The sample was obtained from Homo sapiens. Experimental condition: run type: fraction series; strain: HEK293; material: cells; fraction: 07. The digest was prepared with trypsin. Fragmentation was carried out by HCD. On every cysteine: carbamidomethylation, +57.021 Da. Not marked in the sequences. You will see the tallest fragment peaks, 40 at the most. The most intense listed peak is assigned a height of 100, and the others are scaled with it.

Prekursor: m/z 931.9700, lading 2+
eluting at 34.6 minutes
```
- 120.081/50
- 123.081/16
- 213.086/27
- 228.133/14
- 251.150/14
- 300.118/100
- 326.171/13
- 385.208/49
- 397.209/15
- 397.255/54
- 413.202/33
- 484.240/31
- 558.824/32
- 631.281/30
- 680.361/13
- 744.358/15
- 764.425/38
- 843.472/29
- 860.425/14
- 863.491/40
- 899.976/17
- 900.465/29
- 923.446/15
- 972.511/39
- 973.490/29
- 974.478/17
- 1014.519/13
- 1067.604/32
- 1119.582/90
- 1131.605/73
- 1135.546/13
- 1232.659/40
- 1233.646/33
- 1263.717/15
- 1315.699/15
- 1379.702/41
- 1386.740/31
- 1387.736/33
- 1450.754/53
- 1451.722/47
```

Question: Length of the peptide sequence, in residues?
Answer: Number of residues: 16.

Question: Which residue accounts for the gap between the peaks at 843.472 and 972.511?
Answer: The spacing of 129.039 matches glutamate (E), whose residue mass is 129.043.

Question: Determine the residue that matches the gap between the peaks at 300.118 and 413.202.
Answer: Peak-to-peak difference 113.084; matches leucine or isoleucine (L/I), residue mass 113.084.

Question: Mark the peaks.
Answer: 120.081 F immonium, 213.086 PD internal, 251.150 HL internal, 300.118 b3, 326.171 PDI internal, 385.208 a4, 397.209 PDIA internal, 397.255 y3, 413.202 b4, 484.240 b5, 631.281 b6, 680.361 b7-CH4SO, 744.358 b7, 843.472 y7, 899.976 parent-CH4SO²⁺, 972.511 y8, 1119.582 y9, 1232.659 y10, 1315.699 y11-CH4SO, 1379.702 y11, 1386.740 y12-CH4SO, 1387.736 y12-CH4SO 13C

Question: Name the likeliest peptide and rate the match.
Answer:
  SPDIAM[Oxidation]LFEEAFVHLK (confident, 99%)

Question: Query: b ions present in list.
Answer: b3, b4, b5, b6 and b7.

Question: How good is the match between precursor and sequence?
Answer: Computed m/z 931.9715, giving -1.6 ppm error.

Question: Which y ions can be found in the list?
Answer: y3, y7, y8, y9, y10 and y11.

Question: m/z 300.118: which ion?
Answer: m/z 300.118 is b3: the first 3 residues (SPD), charge 1+.